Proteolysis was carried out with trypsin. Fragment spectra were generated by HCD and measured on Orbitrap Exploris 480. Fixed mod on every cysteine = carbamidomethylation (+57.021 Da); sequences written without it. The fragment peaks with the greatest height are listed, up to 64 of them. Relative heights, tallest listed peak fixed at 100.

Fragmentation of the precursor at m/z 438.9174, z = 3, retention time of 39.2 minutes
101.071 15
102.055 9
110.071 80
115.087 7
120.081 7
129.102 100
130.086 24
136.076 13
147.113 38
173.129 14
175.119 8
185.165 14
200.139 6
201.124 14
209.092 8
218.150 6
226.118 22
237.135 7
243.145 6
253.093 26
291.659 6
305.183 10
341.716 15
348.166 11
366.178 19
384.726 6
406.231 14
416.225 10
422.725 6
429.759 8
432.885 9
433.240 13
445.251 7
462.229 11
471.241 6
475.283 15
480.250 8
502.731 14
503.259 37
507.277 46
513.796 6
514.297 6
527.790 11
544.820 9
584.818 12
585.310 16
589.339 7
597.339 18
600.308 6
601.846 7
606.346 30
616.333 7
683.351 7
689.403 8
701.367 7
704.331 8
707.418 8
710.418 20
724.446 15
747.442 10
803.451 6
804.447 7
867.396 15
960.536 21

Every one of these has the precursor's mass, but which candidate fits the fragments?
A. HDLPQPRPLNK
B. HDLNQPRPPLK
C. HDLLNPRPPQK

A
How many b and y ions match? 9 for A, 6 for B and 6 for C.

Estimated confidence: 90%
What each peak is:
imm. Q	101.071
imm. H	110.071
y1-H2O	129.102
y1-NH3	130.086
y1	147.113
y2-H2O	243.145
b2	253.093
b3-H2O	348.166
b3	366.178
b7++	422.725
p-NH3+++	433.240
y8++	475.283
b9++	527.790
b10++	584.818
y10++	589.339
y6-NH3	707.418
y6	724.446
Likely interfering peptide: LNKPSGIVTTSAK [z=3] - y2 218.150, y3 305.183, y4 406.231, y5 507.277, b6 597.339, y6 606.346, b7 710.418, y10 960.536